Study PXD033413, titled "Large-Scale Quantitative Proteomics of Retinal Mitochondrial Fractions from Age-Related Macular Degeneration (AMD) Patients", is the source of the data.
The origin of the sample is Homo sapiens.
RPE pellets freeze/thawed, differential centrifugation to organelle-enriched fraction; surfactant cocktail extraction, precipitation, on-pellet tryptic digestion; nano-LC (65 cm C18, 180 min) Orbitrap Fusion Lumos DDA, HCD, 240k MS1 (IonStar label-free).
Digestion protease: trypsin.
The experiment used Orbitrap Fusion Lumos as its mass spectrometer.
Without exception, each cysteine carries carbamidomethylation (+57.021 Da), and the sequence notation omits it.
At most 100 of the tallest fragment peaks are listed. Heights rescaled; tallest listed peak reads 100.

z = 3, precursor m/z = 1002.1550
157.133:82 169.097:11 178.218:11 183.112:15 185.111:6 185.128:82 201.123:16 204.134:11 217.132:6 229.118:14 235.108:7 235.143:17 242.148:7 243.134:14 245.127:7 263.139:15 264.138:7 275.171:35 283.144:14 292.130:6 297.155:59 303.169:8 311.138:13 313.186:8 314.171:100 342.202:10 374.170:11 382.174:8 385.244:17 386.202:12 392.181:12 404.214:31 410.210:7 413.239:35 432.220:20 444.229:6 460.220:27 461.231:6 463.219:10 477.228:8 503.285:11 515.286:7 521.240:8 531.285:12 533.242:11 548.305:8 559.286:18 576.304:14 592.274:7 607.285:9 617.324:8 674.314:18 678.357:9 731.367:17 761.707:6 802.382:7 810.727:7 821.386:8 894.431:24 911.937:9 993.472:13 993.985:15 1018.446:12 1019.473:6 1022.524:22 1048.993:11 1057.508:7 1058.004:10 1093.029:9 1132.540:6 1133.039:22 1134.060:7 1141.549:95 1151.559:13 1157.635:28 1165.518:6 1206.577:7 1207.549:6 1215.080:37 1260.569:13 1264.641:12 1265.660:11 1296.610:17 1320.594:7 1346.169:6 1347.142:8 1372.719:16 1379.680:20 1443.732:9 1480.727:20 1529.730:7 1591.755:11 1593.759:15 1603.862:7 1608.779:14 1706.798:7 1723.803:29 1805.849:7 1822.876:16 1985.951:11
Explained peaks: 157.133 a2; 169.097 int PA; 185.128 b2; 201.123 int EV-CO; 204.134 y2; 217.132 int FP-CO; 229.118 int EV; 235.143 int VY-CO; 243.134 int LE; 245.127 int FP; 263.139 int VY; 275.171 y3; 283.144 int YF-CO; 292.130 int QY; 297.155 int PAQ; 311.138 int YF; 314.171 b3; 342.202 int LEV; 374.170 int EVY-H2O; 385.244 a4; 386.202 y4-H2O; 392.181 int EVY; 404.214 y4; 413.239 b4; 460.220 int PAQY; 503.285 y5; 548.305 a5; 559.286 int PAQYV; 576.304 b5; 617.324 y6; 674.314 int PAQYVD; 731.367 y7; 894.431 y8; 911.937 y16²⁺; 993.472 y17²⁺; 1022.524 y9; 1048.993 y18-NH3²⁺; 1057.508 y18²⁺; 1058.004 y18²⁺ 13C; 1093.029 y19²⁺; 1132.540 y20-H2O²⁺; 1133.039 y20-NH3²⁺; 1141.549 y20²⁺; 1151.559 y10; 1206.577 y21-NH3²⁺; 1215.080 y21²⁺; 1264.641 y11; 1296.610 y22²⁺; 1346.169 y23²⁺; 1379.680 y12; 1480.727 y13; 1591.755 y14-NH3; 1608.779 y14; 1706.798 y15-NH3; 1723.803 y15; 1805.849 y16-NH3; 1822.876 y16; 1985.951 y17
Suggested sequence: ALEVYFPAQYVDQTDLEKYNNVEAGK [0.99]
Modifications: none; Elemental formula: C136H202N32O45; Precursor error: -2.3 ppm; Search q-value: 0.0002; From protein: Hydroxymethylglutaryl-CoA synthase, mitochondrial (HMGCS2, P54868); Taxon: Homo sapiens; Order taken from the database: A1-L2, G25-K26